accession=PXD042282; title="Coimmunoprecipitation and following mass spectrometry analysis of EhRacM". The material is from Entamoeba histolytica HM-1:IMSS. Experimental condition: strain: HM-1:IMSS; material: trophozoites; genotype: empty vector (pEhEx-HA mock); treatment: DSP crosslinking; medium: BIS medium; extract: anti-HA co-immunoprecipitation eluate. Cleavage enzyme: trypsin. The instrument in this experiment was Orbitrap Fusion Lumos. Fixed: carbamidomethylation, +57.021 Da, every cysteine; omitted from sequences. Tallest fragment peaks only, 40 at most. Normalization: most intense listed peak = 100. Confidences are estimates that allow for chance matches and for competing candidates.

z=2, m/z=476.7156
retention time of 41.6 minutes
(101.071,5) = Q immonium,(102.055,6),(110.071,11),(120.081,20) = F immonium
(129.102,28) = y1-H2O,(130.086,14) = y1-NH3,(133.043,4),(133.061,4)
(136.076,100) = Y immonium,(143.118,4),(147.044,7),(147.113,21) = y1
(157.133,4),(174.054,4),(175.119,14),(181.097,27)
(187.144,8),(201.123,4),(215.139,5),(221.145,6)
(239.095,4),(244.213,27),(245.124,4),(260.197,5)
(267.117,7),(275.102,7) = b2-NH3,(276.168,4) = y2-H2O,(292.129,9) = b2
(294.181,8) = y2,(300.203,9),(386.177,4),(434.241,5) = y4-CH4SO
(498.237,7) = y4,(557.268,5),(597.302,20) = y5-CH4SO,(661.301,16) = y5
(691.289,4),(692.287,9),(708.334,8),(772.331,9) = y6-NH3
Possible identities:
1. YQYGM[+15.9949]FK (confidence 0.99)
Modified residues: oxidation on M5
Chemical formula: C45H61N9O12S
Theoretical neutral mass: 951.4160 Da
Bond coverage: 4 of 6
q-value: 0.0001
Order taken from the database: Y1-Q2, G4-M5